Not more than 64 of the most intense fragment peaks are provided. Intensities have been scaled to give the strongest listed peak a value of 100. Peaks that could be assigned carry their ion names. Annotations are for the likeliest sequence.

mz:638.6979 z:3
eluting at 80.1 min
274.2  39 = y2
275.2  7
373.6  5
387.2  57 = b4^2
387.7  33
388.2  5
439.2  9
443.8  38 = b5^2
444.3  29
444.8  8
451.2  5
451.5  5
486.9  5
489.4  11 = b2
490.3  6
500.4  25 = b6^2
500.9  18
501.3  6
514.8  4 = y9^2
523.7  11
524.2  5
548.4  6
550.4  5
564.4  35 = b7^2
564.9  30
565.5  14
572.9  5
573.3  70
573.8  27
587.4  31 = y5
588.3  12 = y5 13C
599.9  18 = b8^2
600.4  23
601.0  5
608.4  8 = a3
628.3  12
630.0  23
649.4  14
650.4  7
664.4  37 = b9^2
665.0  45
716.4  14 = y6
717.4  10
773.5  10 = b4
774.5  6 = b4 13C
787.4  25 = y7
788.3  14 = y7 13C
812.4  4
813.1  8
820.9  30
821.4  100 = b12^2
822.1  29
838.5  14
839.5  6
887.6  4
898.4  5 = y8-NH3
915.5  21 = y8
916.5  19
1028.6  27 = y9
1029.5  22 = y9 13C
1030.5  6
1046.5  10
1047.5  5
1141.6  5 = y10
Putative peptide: (tmtpro)-IAFHILQAEPTDVR (secure, 99%)
Molecular formula: C81[13C]7H141N21[15N]2O24
Precursor error: +1.2 ppm
Matched intensity: 49%
Bond coverage: 8 of 13
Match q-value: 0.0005
Source protein: Recombination protein RecR (recR, A0A291QCF3)
Position in protein: 27-40
Taxon: Streptomyces formicae
Neutral mass: 1913.072 Da

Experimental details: Material from Streptomyces formicae was analysed. Recorded for this sample: material: whole-cell biomass; medium: SFM agar; time: 5 days growth. Proteins were subjected to digestion with trypsin. Instrument: Orbitrap Eclipse; fragmentation: CID. MS2 resolution: low (0.5 m/z tolerance).